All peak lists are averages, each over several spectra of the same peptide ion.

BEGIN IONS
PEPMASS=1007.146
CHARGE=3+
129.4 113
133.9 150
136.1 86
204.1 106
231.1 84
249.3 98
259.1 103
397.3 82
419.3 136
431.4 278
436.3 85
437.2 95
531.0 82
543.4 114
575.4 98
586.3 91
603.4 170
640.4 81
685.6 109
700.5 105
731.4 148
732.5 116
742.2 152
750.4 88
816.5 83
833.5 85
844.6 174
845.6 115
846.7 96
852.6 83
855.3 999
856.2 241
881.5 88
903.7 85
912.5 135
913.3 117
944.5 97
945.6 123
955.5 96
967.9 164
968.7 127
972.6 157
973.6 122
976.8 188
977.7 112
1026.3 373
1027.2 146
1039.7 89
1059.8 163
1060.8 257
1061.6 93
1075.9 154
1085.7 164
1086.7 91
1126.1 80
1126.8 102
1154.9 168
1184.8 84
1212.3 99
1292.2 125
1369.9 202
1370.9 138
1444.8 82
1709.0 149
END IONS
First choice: EFC[+57.0215]C[+57.0215]N[+0.9840]GTVVQDPELGQVIQLQGDQRK (0.65); else EFC[+57.0215]C[+57.0215]NGTVVQ[+0.9840]DPELGQVIQLQGDQRK (0.30)
Protein's organism: Zea mays
Fragment assignments (first sequence): a2 = 249.3; b2-H2O = 259.1; b3-H2O = 419.3; y3 = 431.4; b3 = 437.2; y9^2 = 543.4; y5 = 603.4; y12^2 = 685.6; y6 = 731.4; y13^2 = 742.2; y7 = 844.6; y7 13C = 845.6; y15^2 = 855.3; y16-H2O^2 = 903.7; y16^2 = 912.5; y8-NH3 = 955.5; b17^2 or y17-H2O^2 = 967.9; y8 = 972.6; y8 13C = 973.6; y17^2 = 976.8; y18^2 = 1026.3; y19^2 = 1075.9; y9 = 1085.7; y9 13C = 1086.7; y20^2 = 1126.1; y21^2 = 1154.9; y10 = 1184.8; y22^2 = 1212.3; y23^2 = 1292.2; y12 = 1369.9; y12 13C = 1370.9; y15 = 1709.0

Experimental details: The sample was prepared from Zea mays. The fragments were produced by HCD. The fragment scans are low resolution (about ±0.5 m/z).